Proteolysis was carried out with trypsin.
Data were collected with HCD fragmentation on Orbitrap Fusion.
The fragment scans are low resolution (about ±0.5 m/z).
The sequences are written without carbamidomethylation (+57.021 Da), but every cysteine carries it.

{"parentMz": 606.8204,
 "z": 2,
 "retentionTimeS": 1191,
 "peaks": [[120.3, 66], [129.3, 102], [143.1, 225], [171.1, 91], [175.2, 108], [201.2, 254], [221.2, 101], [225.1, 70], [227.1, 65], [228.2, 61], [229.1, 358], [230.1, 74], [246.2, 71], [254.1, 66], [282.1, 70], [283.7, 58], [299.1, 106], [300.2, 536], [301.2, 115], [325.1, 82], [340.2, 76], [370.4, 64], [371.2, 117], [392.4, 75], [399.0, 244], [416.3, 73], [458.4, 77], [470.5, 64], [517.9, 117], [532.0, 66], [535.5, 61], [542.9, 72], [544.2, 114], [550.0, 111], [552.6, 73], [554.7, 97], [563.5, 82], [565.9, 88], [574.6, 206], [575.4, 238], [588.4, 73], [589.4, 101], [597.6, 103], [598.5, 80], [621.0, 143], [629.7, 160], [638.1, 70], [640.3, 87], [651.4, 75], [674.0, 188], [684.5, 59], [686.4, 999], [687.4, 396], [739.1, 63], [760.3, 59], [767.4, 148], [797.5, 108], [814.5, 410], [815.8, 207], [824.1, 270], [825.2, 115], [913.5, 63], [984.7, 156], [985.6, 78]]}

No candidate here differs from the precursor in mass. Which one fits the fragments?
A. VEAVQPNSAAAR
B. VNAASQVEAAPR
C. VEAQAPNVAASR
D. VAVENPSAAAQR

The answer is A. Match counts for b and y ions: 11 for A, 2 for B, 5 for C and 4 for D.

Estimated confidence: 99%
Annotation:
y1: 175.2
a2: 201.2
b2: 229.1
y2: 246.2
b3-18: 282.1
y3-18: 299.1
b3: 300.2
a4 or y4-17: 371.2
y5-17: 458.4
y6: 589.4
y7: 686.4
y7 M+1: 687.4
y8-17 or a8: 797.5
y8: 814.5
y9: 913.5
y10: 984.7
y10 M+1: 985.6